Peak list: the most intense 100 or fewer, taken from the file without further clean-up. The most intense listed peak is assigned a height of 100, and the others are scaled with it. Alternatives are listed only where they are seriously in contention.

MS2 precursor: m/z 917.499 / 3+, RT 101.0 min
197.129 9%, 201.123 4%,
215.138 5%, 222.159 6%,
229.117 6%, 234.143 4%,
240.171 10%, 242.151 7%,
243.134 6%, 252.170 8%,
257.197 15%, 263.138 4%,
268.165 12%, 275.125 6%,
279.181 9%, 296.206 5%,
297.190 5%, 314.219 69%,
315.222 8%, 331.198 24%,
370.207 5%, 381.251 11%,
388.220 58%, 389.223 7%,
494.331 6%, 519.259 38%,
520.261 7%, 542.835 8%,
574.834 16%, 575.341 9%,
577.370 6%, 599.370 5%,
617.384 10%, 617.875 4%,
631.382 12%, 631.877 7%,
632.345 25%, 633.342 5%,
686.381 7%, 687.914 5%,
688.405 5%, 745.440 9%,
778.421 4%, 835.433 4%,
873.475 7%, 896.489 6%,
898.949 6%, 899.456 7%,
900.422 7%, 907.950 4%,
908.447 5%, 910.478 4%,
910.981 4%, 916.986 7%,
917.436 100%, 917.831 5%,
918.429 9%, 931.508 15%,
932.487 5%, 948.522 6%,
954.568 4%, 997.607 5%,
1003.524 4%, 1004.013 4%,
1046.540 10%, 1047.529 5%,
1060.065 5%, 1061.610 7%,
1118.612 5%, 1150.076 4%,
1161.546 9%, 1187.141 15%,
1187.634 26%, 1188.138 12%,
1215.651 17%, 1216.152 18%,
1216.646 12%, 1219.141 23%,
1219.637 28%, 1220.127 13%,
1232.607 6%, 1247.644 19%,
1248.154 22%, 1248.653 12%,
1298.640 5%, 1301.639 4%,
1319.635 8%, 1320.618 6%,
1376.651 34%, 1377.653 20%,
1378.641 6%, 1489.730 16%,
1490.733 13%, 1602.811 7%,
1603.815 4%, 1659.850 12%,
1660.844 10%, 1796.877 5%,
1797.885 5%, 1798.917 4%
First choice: KK(+57.02)PVALLM(+15.99)HGLLGSADDWLLMGPSK
Chance of being right: 0.35
Lower-ranked matches: K(+57.02)KPVALLM(+15.99)HGLLGSADDWLLMGPSK (0.25); (+57.02)-KKPVALLM(+15.99)HGLLGSADDWLLMGPSK (0.10)
The site of the modification is ambiguous.
Measured neutral mass: 2749.475 Da
Labelled peaks (best match): 197.129 = internal PV; 234.143 = y(2); 268.165 = internal PVA; 296.206 = b(2)-H2O; 297.190 = b(2)-NH3; 314.219 = b(2); 315.222 = b(2)+i; 331.198 = y(3); 370.207 = y(4)-H2O; 381.251 = internal PVAL; 388.220 = y(4); 389.223 = y(4)+i; 494.331 = internal PVALL; 519.259 = y(5); 520.261 = y(5)+i; 574.834 = b(10)(2+); 575.341 = b(10)(2+)+i; 631.382 = b(11)(2+); 632.345 = y(6); 687.914 = b(12)(2+); 745.440 = y(7); 898.949 = y(17)(2+); 899.456 = y(17)(2+)+i; 910.478 = b(17)(2+); 910.981 = b(17)(2+)+i; 931.508 = y(8); 954.568 = b(8); 1003.524 = b(18)(2+); 1046.540 = y(9); 1060.065 = b(19)(2+); 1161.546 = y(10); 1187.141 = y(23)-CH4SO(2+); 1187.634 = y(23)-CH4SO(2+)+i; 1188.138 = y(23)-CH4SO(2+)+2i; 1219.141 = y(23)(2+); 1219.637 = y(23)(2+)+i; 1232.607 = y(11); 1301.639 = y(12)-H2O; 1319.635 = y(12); 1376.651 = y(13); 1377.653 = y(13)+i; 1489.730 = y(14); 1490.733 = y(14)+i; 1602.811 = y(15); 1603.815 = y(15)+i; 1659.850 = y(16); 1660.844 = y(16)+i; 1796.877 = y(17); 1797.885 = y(17)+i

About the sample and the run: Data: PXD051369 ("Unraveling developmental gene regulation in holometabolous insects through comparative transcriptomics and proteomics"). Organism(s): Bombyx mori. Experimental condition: material: whole animal; time: egg, freshly laid (white); stage: egg. Cleaved with trypsin. Instrument: Orbitrap Exploris 480; fragmentation: HCD.